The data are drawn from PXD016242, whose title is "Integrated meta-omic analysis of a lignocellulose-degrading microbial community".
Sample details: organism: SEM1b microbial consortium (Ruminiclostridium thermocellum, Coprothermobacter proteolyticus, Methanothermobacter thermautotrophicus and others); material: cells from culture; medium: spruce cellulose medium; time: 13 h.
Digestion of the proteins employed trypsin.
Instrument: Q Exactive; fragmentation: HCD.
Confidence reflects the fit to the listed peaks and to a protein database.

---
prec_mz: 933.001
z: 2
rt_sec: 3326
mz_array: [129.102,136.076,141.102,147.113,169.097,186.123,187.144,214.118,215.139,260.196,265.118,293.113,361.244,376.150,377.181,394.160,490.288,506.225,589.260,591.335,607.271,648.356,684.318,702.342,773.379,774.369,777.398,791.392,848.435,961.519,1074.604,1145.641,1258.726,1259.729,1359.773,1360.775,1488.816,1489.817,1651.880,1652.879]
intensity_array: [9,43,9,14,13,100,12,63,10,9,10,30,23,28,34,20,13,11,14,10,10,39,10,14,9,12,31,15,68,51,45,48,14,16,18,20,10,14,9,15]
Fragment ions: y(1) +K 147.113 | y(2) +I 260.196 | y(3) +T 361.244 | y(4) +E 490.288 | y(5) +T 591.335 | y(6) +G 648.356 | y(7) +E 777.398 | y(8) +A 848.435 | y(9) +I 961.519 | y(10) +L 1074.604 | y(11) +A 1145.641 | y(12) +L 1258.726 | y(13) +T 1359.773 | y(14) +E 1488.816 | y(15) +Y 1651.880 | b(2) +NV 214.118 | b(3) +Y 377.181 | b(4) +E 506.225 | b(5) +T 607.271 | b(7) +LA 791.392 | y(1)-H2O 129.102 | b(5)-H2O 589.260 | b(6)-H2O 702.342 | b(7)-H2O 773.379 | b(7)-NH3 774.369 | a(2) 186.123 | internal TL-CO 187.144 | internal TL 215.139 | internal YE-CO 265.118 | internal YE 293.113 | internal YET-H2O 376.150 | internal YET 394.160 | Imm-Y 136.076 | y(12)+i 1259.729 | y(13)+i 1360.775 | y(14)+i 1489.817 | y(15)+i 1652.879
Candidates, best first:
- NVYETLALIAEGTETIK - very high
Elemental formula: C83H137N19O29 | Share of listed intensity explained: 96% | Backbone bonds with an ion: 15 of 16 | Protein match: 5,10-methylenetetrahydromethanopterin reductase (mer, O27784) | Protein positions: 41-57 | Species: Methanothermobacter thermautotrophicus | Residues the ladder does not order: N1-V2